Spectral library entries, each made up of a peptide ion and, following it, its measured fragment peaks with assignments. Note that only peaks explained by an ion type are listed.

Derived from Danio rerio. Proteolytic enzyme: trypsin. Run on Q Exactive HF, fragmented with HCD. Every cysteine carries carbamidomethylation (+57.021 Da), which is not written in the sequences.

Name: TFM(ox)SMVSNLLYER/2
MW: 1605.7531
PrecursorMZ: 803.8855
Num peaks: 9
120.08 100 immonium F
136.08 20 immonium Y
175.12 43 y1
221.13 60 a2
249.12 33 b2
580.31 18 y4
894.47 71 y7
993.54 56 y8
1211.62 26 y10
P(correct): 0.85
Other candidates: TFMSM(ox)VSNLLYER (0.10)